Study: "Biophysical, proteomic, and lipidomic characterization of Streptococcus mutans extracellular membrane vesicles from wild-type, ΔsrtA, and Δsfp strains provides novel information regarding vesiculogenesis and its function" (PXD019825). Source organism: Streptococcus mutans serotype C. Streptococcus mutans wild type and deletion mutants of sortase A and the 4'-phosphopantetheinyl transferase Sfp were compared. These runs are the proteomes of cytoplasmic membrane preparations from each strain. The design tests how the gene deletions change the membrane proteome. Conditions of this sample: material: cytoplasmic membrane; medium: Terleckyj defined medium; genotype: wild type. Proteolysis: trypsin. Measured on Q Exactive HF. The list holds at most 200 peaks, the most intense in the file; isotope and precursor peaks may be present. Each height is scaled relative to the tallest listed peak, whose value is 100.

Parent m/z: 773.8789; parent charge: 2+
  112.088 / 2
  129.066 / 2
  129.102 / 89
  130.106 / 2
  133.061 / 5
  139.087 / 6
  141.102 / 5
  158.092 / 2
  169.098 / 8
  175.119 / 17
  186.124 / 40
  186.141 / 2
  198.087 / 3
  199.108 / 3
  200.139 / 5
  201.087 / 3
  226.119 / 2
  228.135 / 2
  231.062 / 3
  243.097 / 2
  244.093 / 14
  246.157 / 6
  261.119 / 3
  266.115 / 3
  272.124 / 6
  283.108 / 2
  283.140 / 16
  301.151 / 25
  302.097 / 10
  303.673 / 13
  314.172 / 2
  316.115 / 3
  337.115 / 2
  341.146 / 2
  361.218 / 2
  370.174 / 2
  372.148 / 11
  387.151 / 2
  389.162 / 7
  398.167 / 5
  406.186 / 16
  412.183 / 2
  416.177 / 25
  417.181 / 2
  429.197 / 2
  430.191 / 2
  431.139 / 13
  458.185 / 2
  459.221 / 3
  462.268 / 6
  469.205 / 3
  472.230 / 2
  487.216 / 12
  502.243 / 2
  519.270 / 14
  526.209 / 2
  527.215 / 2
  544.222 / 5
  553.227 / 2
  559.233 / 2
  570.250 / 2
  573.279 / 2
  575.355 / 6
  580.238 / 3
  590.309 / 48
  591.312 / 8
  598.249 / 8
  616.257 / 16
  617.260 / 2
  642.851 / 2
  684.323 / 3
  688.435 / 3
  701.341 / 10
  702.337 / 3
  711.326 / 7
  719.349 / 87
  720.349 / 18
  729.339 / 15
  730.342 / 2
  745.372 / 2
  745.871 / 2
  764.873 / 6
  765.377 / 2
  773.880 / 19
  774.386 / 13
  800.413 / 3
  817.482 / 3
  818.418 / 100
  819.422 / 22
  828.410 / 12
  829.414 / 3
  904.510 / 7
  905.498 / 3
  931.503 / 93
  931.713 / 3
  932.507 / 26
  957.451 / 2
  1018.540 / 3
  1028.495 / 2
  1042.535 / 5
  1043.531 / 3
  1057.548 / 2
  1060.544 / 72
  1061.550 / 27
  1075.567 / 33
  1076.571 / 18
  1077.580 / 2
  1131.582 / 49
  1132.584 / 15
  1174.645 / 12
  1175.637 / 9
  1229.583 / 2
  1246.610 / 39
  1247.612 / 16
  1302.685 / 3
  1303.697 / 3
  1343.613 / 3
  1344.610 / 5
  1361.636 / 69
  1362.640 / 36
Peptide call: GKDDAELVEALC[+57.0215]AR - 99%
Formula: C63H107N19O24S
Theoretical neutral mass: 1545.7457 Da
Precursor error: -1.6 ppm
Intensity explained: 77%
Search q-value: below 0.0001
Protein: Aldehyde-alcohol dehydrogenase (adhE, A0AAX1K2M4)
Location: 815-828
Species: Streptococcus mutans
Precursor neutral mass: 1545.743 Da
Ions assigned:
imm(R-NH3)	112.088
y(1)-NH3	158.092
b(2)-NH3	169.098
y(1)	175.119
b(2)	186.124
internal AE	201.087
internal DD	231.062
y(2)	246.157
b(3)-H2O	283.140
b(3)	301.151
internal DDA	302.097
internal AEL	314.172
internal DAE	316.115
y(3)-NH3	389.162
b(4)-H2O	398.167
y(3)	406.186
b(4)	416.177
b(4) iso1	417.181
internal DAEL	429.197
internal KDDA	430.191
internal DDAE	431.139
a(5)	459.221
b(5)-H2O	469.205
b(5)	487.216
y(4)-NH3	502.243
y(4)	519.270
y(5)-NH3	573.279
y(5)	590.309
y(5) iso1	591.312
b(6)-H2O	598.249
b(6)	616.257
b(6) iso1	617.260
y(6)-H2O	701.341
b(7)-H2O	711.326
y(6)	719.349
y(6) iso1	720.349
b(7)	729.339
b(7) iso1	730.342
y(13)²⁺	745.372
y(13)²⁺ iso1	745.871
precursor-H2O²⁺	764.873
precursor-H2O²⁺ iso1	765.377
precursor²⁺	773.880
precursor²⁺ iso1	774.386
y(7)-H2O	800.413
y(7)	818.418
y(7) iso1	819.422
b(8)	828.410
b(8) iso1	829.414
y(8)	931.503
y(8) iso1	932.507
b(9)	957.451
b(10)	1028.495
y(9)-H2O	1042.535
y(9)-H2O iso1	1043.531
y(9)	1060.544
y(9) iso1	1061.550
y(10)	1131.582
y(10) iso1	1132.584
y(11)-NH3	1229.583
y(11)	1246.610
y(11) iso1	1247.612
y(12)-NH3	1344.610
y(12)	1361.636
y(12) iso1	1362.640